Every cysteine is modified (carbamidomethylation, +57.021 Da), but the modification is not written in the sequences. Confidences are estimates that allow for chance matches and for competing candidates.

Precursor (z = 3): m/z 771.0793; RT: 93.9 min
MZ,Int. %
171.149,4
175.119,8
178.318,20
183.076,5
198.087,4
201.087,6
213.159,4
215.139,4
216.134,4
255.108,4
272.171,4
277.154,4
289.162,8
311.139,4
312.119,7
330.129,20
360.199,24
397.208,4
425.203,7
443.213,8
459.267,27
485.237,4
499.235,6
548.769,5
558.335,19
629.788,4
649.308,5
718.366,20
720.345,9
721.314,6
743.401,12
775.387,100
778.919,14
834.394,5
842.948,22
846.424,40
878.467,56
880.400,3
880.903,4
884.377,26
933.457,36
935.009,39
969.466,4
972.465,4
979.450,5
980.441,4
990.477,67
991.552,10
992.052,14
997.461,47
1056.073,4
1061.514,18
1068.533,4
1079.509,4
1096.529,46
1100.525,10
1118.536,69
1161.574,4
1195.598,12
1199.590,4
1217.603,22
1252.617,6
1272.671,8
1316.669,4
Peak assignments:
175.119 → y1
649.308 → y6
720.345 → y7
1272.671 → y13
743.401 → y15^2+
778.919 → y16^2+
842.948 → y17^2+
878.467 → y18^2+
935.009 → y19^2+
991.552 → y20^2+
1056.073 → y21^2+
201.087 → b2
330.129 → b3
443.213 → b4
183.076 → b2-18
312.119 → b3-18
425.203 → b4-18
992.052 → y20^2+ isotope
Top candidate: EAEIIAQAGRPGALTIATNMAGR
P(correct): 0.99
Modifications: none; Calculated mass: 2310.2114 Da; Intensity explained: 26%; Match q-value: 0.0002; Observed mass: 2310.216 Da

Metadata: Sample conditions: organism: Homo sapiens; method: Orbitrap Fusion Lumos, trypsin digest, EThcD. Proteolytic enzyme: trypsin. The experiment used HCD for fragmentation.